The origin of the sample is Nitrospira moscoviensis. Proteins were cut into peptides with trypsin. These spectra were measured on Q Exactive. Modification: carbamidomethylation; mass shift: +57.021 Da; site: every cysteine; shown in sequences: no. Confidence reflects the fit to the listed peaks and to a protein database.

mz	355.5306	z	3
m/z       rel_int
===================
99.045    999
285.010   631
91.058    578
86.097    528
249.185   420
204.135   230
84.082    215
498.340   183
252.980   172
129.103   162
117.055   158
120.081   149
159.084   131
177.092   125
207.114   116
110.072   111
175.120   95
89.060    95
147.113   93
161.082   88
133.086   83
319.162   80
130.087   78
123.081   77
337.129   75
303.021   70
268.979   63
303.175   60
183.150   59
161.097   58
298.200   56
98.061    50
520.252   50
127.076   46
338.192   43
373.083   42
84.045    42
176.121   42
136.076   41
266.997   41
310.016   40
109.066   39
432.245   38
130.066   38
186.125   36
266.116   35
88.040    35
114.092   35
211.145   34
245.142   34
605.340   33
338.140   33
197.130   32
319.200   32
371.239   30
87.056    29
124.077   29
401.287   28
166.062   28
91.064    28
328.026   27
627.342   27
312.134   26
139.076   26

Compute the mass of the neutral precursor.
A neutral mass of 1063.570 Da follows from (m/z − 1.00728) × 3.

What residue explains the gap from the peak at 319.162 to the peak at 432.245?
Between the peaks lies a gap of 113.083, matching leucine or isoleucine (L/I), for which the residue mass is 113.084.

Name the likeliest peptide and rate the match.
#1 SFREILDGK [secure, 99%]

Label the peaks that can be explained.
84.045 is imm(E-H2O) | 84.082 is imm(K-NH3) | 86.097 is imm(L/I) | 88.040 is imm(D) | 120.081 is imm(F) | 129.103 is y1-H2O+ | 130.087 is y1-NH3+ | 147.113 is y1+ | 186.125 is y2-H2O+ | 204.135 is y2+ | 207.114 is a2+ | 319.162 is y3+ | 432.245 is y4+ | 520.252 is b4+

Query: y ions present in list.
y1, y2, y3 and y4.

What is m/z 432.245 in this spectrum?
The ion at m/z 432.245 is y4+, corresponding to the last 4 residues (LDGK), charge 1+.

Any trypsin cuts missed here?
1 missed, following R3.